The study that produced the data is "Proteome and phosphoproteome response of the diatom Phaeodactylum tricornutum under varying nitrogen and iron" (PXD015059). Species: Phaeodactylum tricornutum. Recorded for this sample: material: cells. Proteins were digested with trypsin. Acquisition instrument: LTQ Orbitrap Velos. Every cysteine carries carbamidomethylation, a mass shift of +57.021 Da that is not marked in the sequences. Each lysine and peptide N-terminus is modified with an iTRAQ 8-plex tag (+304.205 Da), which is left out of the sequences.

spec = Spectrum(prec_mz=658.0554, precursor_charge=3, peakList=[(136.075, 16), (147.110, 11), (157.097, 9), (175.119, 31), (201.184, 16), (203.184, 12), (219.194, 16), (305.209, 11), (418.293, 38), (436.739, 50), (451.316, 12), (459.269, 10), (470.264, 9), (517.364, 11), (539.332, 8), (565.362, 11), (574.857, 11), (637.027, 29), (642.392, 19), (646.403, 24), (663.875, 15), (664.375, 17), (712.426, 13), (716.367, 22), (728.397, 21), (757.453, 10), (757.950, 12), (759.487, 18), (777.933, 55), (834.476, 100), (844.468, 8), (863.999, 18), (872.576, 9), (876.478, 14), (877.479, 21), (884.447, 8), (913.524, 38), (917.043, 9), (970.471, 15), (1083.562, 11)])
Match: LVELLLDRGAEVNAR
Chance of being right: 99%
Other contenders: none
Calculated monoisotopic mass: 1971.1420 Da | Precursor mass error: +1.2 ppm | Intensity explained: 49% | Bonds covered: 10 of 14 | Protein's organism: Phaeodactylum tricornutum | Neutral mass: 1971.144 Da | Order not fixed by the main ion series: L6-D7, G9-E11, V12-N13
Peak assignments: 175.119 = y1, 418.293 = b1, 436.739 = y8^2, 459.269 = y4, 517.364 = b2, 646.403 = b3, 663.875 = y12^2, 664.375 = y12^2 13C, 716.367 = y7, 728.397 = y13^2, 757.453 = b11^2, 757.950 = b11^2 13C, 759.487 = b4, 777.933 = y14^2, 863.999 = b13^2, 872.576 = b5, 970.471 = y9-NH3, 1083.562 = y10-NH3